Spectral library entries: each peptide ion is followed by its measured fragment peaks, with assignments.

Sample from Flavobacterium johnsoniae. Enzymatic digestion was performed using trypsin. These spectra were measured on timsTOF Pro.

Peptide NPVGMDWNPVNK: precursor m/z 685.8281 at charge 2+
* 242.184 ... 637
* 261.152 ... 1042 <y2>
* 283.177 ... 662 <a3>
* 293.162 ... 1091 <b3-H2O>
* 294.143 ... 5049 <b3-NH3>
* 309.152 ... 1287
* 311.174 ... 833 <b3>
* 360.226 ... 649 <y3>
* 368.198 ... 1030 <b4>
* 396.178 ... 649
* 403.158 ... 637
* 431.715 ... 760
* 457.276 ... 2561 <y4>
* 459.194 ... 772
* 466.191 ... 662
* 500.225 ... 1164
* 501.225 ... 1520
* 539.201 ... 760
* 549.223 ... 1078
* 552.233 ... 1422
* 558.200 ... 649
* 571.322 ... 1715 <y5>
* 580.285 ... 1017 <y10++>
* 582.286 ... 662
* 596.262 ... 662
* 628.807 ... 1863 <y11++>
* 633.804 ... 748
* 635.392 ... 895
* 646.299 ... 931
* 648.350 ... 931
* 658.258 ... 772
* 658.384 ... 649
* 669.302 ... 1078
* 671.163 ... 649
* 679.698 ... 980
* 680.317 ... 662
* 681.954 ... 907
* 688.038 ... 1103
* 696.291 ... 649
* 697.288 ... 1115
* 701.410 ... 797
* 720.392 ... 686
* 758.401 ... 649
* 765.307 ... 821
* 779.327 ... 711
* 791.433 ... 649
* 800.334 ... 931 <b7>
* 806.270 ... 760
* 822.404 ... 1189
* 855.057 ... 797
* 872.423 ... 2096 <y7>
* 878.459 ... 674
* 882.933 ... 956
* 913.490 ... 870
* 914.379 ... 1447 <b8>
* 915.961 ... 956
* 972.501 ... 809
* 1003.464 ... 1924 <y8>
* 1005.467 ... 1054
* 1043.446 ... 686 <y9-NH3>
* 1060.488 ... 10000 <y9>
* 1159.571 ... 1226 <y10>
* 1203.068 ... 1753
* 1352.629 ... 2930
Chance of being right: 99%